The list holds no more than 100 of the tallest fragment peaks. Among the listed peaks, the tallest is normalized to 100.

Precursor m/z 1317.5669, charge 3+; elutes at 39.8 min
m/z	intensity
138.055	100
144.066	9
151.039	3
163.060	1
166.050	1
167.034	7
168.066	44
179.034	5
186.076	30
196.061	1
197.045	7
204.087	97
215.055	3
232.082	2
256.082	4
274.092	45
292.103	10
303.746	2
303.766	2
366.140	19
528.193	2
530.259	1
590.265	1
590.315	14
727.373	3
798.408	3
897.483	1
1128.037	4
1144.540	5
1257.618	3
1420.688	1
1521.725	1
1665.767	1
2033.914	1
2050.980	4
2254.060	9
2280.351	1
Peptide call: SSLNQTYIC[+57.0215]SVAHPASSTK plus an N-glycan near 1899 Da; its composition is open, taking the precursor as the M+1 isotope peak
Posterior probability: 0.90
Alternative assignments: none
Precursor neutral mass: 3949.679 Da
Peak identities:
590.315 → y6
727.373 → y7
798.408 → y8
897.483 → y9
1144.540 → y11
1257.618 → y12
1420.688 → y13
1521.725 → y14
530.259 → b5
138.055 → HexNAc fragment oxonium
144.066 → HexNAc fragment oxonium
168.066 → HexNAc-2H2O oxonium
186.076 → HexNAc-H2O oxonium
204.087 → HexNAc oxonium
366.140 → HexHexNAc oxonium
528.193 → Hex2HexNAc oxonium
2050.980 → Y0
2254.060 → Y1

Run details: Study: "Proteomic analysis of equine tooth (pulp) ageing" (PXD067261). The sample is from Equus caballus. Sample details: material: dental pulp of cheek tooth; extract: guanidine hydrochloride extract. Cleavage enzyme: trypsin. For these measurements the instrument was Q Exactive HF.